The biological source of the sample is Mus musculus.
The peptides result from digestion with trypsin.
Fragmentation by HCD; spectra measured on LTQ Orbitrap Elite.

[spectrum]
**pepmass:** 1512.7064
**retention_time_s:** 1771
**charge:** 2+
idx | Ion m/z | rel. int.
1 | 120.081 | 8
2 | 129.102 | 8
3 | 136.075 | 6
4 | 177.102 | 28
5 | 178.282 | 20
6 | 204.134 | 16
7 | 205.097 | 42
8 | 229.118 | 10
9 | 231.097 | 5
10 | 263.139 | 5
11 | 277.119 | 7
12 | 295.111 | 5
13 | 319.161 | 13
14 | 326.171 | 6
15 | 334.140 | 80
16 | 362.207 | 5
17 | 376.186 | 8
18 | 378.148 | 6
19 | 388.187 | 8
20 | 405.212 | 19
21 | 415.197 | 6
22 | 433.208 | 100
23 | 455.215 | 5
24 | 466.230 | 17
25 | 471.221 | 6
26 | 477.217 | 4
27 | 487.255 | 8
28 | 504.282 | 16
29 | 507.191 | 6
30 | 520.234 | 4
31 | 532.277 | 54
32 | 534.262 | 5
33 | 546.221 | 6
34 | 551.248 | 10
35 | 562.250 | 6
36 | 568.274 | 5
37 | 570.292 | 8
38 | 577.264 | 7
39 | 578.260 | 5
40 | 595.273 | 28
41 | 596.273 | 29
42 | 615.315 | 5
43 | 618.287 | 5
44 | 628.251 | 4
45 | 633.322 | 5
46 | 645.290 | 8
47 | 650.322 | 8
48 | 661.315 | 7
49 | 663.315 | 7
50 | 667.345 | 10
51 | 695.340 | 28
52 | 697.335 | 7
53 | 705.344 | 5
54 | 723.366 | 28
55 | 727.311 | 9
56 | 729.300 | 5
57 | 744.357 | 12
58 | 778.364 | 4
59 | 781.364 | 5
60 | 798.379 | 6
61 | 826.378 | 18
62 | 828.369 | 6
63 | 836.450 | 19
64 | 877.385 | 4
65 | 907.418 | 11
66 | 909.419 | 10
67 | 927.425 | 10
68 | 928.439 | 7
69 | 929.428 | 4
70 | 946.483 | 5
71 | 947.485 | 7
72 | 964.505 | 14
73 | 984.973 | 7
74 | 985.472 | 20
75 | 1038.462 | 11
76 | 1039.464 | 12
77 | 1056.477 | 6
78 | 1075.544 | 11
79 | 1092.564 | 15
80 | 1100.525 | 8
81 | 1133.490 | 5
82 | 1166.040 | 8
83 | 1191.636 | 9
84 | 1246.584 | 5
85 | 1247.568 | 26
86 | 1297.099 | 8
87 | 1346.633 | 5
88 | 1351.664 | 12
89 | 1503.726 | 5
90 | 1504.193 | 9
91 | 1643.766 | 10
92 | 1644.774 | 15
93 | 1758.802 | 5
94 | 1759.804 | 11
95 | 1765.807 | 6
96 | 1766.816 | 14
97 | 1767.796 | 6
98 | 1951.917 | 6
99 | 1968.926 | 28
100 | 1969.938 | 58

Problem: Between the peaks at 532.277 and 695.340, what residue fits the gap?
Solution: The residue mass of tyrosine (Y) is 163.063, which matches the gap of 163.063.

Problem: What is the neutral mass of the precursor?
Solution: The m/z less the proton mass (1.00728), all multiplied by 2, is 3023.398 Da.

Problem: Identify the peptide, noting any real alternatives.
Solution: GFEVVYMTEPIDEYC(cam)VQQLKEFDGK
Confidence: 0.99
Also possible: nothing close

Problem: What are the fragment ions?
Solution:
120.081 → F immonium
129.102 → y1-H2O
136.075 → Y immonium
177.102 → a2
204.134 → y2
205.097 → b2
229.118 → internal-EV
231.097 → internal-TE
263.139 → internal-VY
277.119 → internal-FE
295.111 → internal-YM
319.161 → y3
326.171 → internal-PID
334.140 → b3
362.207 → internal-VVY
376.186 → internal-FEV
405.212 → a4
415.197 → b4-H2O
433.208 → b4
455.215 → internal-EPID
466.230 → y4
504.282 → a5
532.277 → b5
577.264 → y5-H2O
595.273 → y5
667.345 → a6
695.340 → b6
723.366 → y6
798.379 → a7
826.378 → b7
836.450 → y7
909.419 → b8-H2O
927.425 → b8
947.485 → y8-NH3
964.505 → y8
984.973 → y16++
1038.462 → b9-H2O
1039.464 → b9-H2O iso1
1056.477 → b9
1075.544 → y9-NH3
1092.564 → y9
1191.636 → y10
1351.664 → y11
1504.193 → p-NH3++
1643.766 → y13
1644.774 → y13 iso1
1758.802 → y14
1951.917 → y16-NH3
1968.926 → y16
1969.938 → y16 iso1

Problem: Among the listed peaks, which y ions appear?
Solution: y2, y3, y4, y5, y6, y7, y8, y9, y10, y11, y13, y14 and y16.

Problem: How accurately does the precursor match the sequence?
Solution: Calc. m/z 1512.7039, error +1.6 ppm.

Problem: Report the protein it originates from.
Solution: Heat shock protein HSP 90-beta (Hsp90ab1, P11499), residues 507 to 531.